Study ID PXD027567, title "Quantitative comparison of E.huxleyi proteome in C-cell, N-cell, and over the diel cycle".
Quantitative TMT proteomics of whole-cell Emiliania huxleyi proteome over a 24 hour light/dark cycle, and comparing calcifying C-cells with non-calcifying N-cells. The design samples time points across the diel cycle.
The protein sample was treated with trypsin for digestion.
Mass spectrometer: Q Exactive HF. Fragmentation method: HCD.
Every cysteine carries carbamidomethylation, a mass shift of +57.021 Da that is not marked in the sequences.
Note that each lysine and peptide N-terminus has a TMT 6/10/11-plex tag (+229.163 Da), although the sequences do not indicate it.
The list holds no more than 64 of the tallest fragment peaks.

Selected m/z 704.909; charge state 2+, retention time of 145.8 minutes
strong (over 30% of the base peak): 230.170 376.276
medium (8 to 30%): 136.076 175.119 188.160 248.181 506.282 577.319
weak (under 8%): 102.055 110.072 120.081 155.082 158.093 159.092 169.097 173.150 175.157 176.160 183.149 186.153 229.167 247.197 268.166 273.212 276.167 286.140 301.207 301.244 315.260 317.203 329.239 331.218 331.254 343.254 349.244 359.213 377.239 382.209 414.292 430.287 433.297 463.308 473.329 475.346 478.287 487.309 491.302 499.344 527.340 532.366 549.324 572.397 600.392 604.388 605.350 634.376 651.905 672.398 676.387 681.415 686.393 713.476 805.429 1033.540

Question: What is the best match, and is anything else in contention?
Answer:
1. FEAVELDK (prob. 0.99)

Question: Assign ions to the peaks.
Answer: 230.170 [whole tag], 376.276 [y1+], 506.282 [b2+], 577.319 [b3+], 377.239 [b1+], 120.081 [imm(F)], 349.244 [a1+], 676.387 [b4+], 478.287 [a2+], 805.429 [b5+], 604.388 [y3+], 1033.540 [b7+], 491.302 [y2+], 102.055 [imm(E)], 549.324 [a3+]

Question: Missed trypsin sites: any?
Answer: Count: 0.

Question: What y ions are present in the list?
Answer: y1, y2 and y3.

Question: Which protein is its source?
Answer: ubiquitinyl hydrolase 1 (EMIHUDRAFT_202168, R1F656), residues 15 to 22; it is shared, with other genes numbering 1.